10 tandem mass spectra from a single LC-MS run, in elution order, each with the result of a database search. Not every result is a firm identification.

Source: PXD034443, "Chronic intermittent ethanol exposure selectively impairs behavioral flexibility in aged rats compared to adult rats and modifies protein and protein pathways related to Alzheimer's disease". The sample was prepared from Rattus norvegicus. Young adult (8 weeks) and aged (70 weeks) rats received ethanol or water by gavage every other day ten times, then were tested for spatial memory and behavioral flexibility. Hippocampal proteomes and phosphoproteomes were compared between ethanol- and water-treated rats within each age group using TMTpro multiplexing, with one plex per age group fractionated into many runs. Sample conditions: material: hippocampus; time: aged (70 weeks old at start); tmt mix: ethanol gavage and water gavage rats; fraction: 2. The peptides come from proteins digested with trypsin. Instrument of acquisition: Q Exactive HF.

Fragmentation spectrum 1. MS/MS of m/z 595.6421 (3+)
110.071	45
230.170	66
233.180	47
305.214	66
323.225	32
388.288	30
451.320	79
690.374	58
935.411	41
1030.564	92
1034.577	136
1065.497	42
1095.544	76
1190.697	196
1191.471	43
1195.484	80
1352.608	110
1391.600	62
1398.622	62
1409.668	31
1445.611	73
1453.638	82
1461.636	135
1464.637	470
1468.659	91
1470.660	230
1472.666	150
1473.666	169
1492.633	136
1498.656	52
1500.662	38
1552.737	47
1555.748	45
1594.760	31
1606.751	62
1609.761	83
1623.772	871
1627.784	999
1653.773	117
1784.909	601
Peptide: not identified

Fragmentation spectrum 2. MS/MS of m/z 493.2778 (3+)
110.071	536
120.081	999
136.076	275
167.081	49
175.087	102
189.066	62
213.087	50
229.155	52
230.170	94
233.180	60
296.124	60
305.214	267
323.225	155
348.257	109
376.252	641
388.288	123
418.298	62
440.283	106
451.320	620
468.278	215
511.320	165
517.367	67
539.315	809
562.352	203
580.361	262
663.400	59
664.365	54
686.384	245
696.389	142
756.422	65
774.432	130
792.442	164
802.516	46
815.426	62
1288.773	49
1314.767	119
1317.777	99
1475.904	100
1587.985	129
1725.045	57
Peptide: [+304.2071]-AYFET[-18.0106]EK[+304.2071] (0.85)
Formula: C57[13C]14H106N10[15N]4O19
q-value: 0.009
Annotated peaks: 120.08 [imm. F], 539.32 [b2], 376.25 [b1], 451.32 [y1], 136.08 [imm. Y], 305.21 [tag ion], 580.36 [y2], 686.38 [b3], 562.35 [y2-H2O], 511.32 [a2], 792.44 [y4], 774.43 [y4-H2O], 348.26 [a1], 815.43 [b4], 663.40 [y3], 213.09 [internal-ET[-18.0106]]

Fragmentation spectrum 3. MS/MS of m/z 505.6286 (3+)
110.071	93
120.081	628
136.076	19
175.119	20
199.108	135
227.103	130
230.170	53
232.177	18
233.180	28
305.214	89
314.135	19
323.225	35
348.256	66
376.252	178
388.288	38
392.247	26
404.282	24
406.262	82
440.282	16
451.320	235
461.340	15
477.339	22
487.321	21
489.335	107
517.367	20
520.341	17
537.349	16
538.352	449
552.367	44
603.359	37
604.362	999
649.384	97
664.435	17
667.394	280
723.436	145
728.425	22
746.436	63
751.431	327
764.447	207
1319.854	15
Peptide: [+304.2071]-AIDFPESK[+304.2071] (0.99)
Formula: C57[13C]14H113N11[15N]4O20
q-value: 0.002
Protein's organism: Rattus norvegicus
Annotated peaks: 604.36 [b3], 120.08 [imm. F], 538.35 [y2], 751.43 [b4], 667.39 [y3], 451.32 [y1], 764.45 [y4], 376.25 [b1], 723.44 [a4], 199.11 [internal-PE-CO], 227.10 [internal-PE], 489.34 [b2], 649.38 [y3-H2O], 305.21 [tag ion], 348.26 [a1], 746.44 [y4-H2O], 314.14 [internal-PES], 520.34 [y2-H2O], 461.34 [a2]

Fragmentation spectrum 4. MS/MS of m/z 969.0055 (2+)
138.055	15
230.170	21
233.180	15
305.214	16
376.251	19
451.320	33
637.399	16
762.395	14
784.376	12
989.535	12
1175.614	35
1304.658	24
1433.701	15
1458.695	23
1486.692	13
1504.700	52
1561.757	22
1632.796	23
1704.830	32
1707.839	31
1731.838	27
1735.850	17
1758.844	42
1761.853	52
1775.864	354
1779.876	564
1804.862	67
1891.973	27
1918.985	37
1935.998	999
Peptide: unassigned

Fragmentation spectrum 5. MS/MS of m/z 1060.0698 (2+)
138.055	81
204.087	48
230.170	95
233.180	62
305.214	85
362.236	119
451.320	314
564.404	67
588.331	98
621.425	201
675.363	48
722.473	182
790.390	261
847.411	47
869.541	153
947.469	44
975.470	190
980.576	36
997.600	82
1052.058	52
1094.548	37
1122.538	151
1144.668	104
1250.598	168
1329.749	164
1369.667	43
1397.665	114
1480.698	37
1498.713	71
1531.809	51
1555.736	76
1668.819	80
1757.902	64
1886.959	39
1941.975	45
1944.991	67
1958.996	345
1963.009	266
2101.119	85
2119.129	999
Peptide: [+304.2071]-GPESDGQFQFTGIK[+304.2071] (0.99)
Formula: C83[13C]14H149N19[15N]4O29
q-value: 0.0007
Annotated peaks: 2119.13 [prec], 451.32 [y1], 790.39 [b5], 621.43 [y3], 975.47 [b7], 722.47 [y4], 1250.60 [b9], 1329.75 [y9], 869.54 [y5], 1122.54 [b8], 362.24 [b1], 1397.67 [b10], 1144.67 [y7], 588.33 [b3], 305.21 [tag ion], 997.60 [y6], 1668.82 [b13], 1555.74 [b12], 1498.71 [b11], 564.40 [y2], 1757.90 [y13], 1531.81 [y11], 675.36 [b4], 847.41 [b6], 947.47 [a7], 1369.67 [a10], 1094.55 [a8], 1480.70 [b11-H2O], 980.58 [y6-NH3]

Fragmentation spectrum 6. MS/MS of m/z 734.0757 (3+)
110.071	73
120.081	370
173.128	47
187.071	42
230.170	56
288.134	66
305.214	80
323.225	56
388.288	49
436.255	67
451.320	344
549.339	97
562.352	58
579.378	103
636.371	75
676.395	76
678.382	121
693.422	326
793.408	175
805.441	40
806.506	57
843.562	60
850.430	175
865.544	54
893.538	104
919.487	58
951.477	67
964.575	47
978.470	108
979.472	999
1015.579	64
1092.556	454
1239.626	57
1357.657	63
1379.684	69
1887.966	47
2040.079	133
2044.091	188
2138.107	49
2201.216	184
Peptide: [+304.2071]-WIGSETDLEPPVVK[+304.2071] + a sodium ion in place of a proton (+21.982 Da) (site open) (0.35) / [+304.2071]-MIGM[+15.9949]SLYYSQVRK[+304.2071] (0.10)
The fragments do not clearly separate these candidates.
Annotated peaks, taking the likeliest candidate: 451.32 [y1], 305.21 [tag ion], 1357.66 [b9], 843.56 [y5]

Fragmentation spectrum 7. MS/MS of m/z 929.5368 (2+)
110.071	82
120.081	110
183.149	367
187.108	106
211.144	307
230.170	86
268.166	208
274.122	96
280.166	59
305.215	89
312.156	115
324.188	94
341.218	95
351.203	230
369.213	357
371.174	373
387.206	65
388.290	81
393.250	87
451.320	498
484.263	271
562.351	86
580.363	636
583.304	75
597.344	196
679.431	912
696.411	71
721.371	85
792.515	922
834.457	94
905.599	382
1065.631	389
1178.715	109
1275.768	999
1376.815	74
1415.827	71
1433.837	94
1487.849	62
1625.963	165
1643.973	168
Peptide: DVPLGTPLC[+57.0215]IIVEK[+304.2071] (0.99)
Formula: C78[13C]7H145N17[15N]2O24S
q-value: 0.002
Protein's organism: Rattus norvegicus
Annotated peaks: 1275.77 [y8], 792.52 [y4], 679.43 [y3], 580.36 [y2], 451.32 [y1], 1065.63 [y6], 905.60 [y5], 371.17 [internal-PLC[+57.0215]], 183.15 [internal-PL-CO], 369.21 [internal-PLGT], 211.14 [internal-PL], 484.26 [internal-PLC[+57.0215]I], 268.17 [internal-PLG], 597.34 [internal-PLC[+57.0215]II], 1643.97 [y12], 1625.96 [y12-H2O], 312.16 [b3], 1178.72 [y7], 187.11 [a2], 274.12 [internal-LC[+57.0215]], 1433.84 [y10], 305.22 [tag ion], 562.35 [y2-H2O], 583.30 [b6], 1376.82 [y9], 1415.83 [y10-H2O], 696.41 [internal-PLC[+57.0215]IIV], 387.21 [internal-LC[+57.0215]I]

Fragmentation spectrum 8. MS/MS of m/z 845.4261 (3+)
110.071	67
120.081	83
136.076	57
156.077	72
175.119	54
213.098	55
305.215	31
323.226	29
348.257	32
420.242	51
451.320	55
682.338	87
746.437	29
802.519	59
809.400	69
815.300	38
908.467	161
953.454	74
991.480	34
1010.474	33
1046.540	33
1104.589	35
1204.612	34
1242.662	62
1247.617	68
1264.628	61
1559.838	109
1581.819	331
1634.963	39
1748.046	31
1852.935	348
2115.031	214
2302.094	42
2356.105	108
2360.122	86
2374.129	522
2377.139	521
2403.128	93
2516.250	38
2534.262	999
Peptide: unidentified

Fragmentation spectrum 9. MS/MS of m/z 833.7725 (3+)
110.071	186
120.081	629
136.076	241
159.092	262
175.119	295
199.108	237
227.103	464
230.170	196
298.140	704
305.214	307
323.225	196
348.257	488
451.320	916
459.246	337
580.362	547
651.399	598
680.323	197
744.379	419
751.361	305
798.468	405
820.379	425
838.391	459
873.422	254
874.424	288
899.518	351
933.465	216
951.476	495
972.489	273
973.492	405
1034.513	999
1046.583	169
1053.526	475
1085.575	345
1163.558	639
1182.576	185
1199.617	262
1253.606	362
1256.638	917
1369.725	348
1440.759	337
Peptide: [+304.2071]-MEDASLTEALSFTFAEK[+304.2071] isolated at M+1 (0.99)
Formula: C99[13C]14H178N20[15N]4O36S
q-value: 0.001
Annotated peaks: 1034.51 [b7-H2O], 451.32 [y1], 1163.56 [b8-H2O], 120.08 [imm. F], 651.40 [y3], 580.36 [y2], 951.48 [b6], 838.39 [b5], 820.38 [b5-H2O], 798.47 [y4], 899.52 [y5], 305.21 [tag ion], 751.36 [b4], 933.47 [b6-H2O], 680.32 [b3], 1046.58 [y6]

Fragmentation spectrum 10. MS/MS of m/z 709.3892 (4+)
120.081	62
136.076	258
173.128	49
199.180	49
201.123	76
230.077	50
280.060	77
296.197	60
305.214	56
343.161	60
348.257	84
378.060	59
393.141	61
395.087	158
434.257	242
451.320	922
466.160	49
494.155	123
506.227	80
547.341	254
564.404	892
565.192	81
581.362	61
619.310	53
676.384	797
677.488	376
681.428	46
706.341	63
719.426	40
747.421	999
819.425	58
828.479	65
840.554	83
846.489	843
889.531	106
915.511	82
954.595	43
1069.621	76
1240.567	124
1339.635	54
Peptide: [+304.2071]-ELEAVC[+47.9847]QDVLSLLDNYLIK[+304.2071] (0.85)
Formula: C113[13C]14H210N24[15N]4O41S
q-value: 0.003
Protein's organism: Rattus norvegicus
Annotated peaks: 747.42 [b4], 451.32 [y1], 564.40 [y2], 846.49 [b5], 676.38 [b3], 677.49 [y3], 136.08 [imm. Y], 547.34 [b2], 434.26 [b1], 395.09 [internal-C[+47.9847]QD], 1240.57 [b8], 494.16 [internal-VC[+47.9847]QD], 840.55 [y4], 506.23 [internal-LDNY], 280.06 [internal-C[+47.9847]Q], 1069.62 [y6], 201.12 [internal-LS], 828.48 [b5-H2O], 393.14 [internal-DNY], 343.16 [internal-QDV], 305.21 [tag ion], 1339.64 [b9], 230.08 [internal-DN], 173.13 [internal-LS-CO], 954.60 [y5], 719.43 [a4]